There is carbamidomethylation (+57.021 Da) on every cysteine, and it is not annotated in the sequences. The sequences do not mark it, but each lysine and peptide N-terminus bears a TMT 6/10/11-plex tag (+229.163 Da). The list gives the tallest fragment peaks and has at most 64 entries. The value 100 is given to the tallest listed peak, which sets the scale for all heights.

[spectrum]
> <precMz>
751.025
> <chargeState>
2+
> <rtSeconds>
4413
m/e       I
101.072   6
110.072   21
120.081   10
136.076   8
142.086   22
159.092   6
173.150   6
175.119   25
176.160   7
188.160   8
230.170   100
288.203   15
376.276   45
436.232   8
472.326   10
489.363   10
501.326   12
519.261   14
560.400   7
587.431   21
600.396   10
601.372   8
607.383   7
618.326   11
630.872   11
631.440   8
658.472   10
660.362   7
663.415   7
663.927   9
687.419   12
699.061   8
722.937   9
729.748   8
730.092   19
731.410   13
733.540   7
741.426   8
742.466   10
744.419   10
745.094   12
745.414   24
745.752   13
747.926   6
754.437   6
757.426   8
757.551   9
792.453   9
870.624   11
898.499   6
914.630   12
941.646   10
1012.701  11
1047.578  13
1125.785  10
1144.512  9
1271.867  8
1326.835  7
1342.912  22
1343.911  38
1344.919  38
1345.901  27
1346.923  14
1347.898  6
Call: KAVLAALK, 99%
PTMs: only the fixed ones; Calculated monoisotopic mass: 1500.0372 Da; Intensity explained: 28%; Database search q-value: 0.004; Neutral mass: 1500.035 Da; Order not fixed by the main ion series: V3-L4
Ions assigned:
intact tag	230.17
y1	376.28
y2	489.36
y3	560.40
b1	587.43
y4	631.44
b2	658.47
b4	870.62
y7	914.63
b6	1012.70
b7	1125.79

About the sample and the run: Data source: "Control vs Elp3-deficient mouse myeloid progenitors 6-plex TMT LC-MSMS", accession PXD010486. Species sampled: Mus musculus. Sample conditions: material: bone marrow myeloid progenitor cells (Lineage- Sca1- Kit+); genotypes mixed: control (Elp3 floxed) and Elp3-deficient (Elp3 floxed vav-iCre), 3 each. The peptides come from proteins digested with trypsin. MS instrument: Q Exactive.